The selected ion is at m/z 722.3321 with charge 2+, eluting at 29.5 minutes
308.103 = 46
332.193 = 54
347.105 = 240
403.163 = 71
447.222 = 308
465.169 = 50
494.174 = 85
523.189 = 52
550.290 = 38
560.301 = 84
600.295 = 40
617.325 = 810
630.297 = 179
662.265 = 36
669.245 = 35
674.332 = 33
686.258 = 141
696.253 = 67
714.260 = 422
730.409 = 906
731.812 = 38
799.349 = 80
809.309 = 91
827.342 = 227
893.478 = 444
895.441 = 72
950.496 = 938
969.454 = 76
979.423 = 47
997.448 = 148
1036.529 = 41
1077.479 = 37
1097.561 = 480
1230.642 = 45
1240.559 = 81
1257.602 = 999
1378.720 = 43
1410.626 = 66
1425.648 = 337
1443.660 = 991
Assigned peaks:
* 332.193 = y4
* 447.222 = y5
* 560.301 = y6
* 617.325 = y7
* 730.409 = y8
* 893.478 = y9
* 950.496 = y10
* 1097.561 = y11
* 1257.602 = y12
* 347.105 = b3
* 494.174 = b4
* 714.260 = b6
* 827.342 = b7
* 997.448 = b9
* 600.295 = y7-NH3
* 1240.559 = y12-NH3
* 696.253 = b6-H2O
* 979.423 = b9-H2O
* 686.258 = a6
* 799.349 = a7
* 969.454 = a9
* 1443.660 = parent
Putative peptide: GEC(+57.02)FGYLGIN(+0.98)GAGK - 99%
Modified residues: carbamidomethylation on C3 and deamidation on N10; Precursor mass error: -0.3 ppm; Share of listed intensity explained: 85%; Bonds covered: 9 of 13; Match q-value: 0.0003; Neutral mass: 1442.650 Da

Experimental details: Sampled organism(s): Phytophthora nicotianae. Conditions of this sample: material: zoospore cell body membrane fraction; time: zoospore stage; medium: V8 liquid medium, then 2% water agar for 7 days, zoospores released in water; extract: membrane-enriched (Mem-PER), SDS-PAGE gel band in-gel tryptic digest. Protease for the digest: trypsin. Instrument | timsTOF Pro.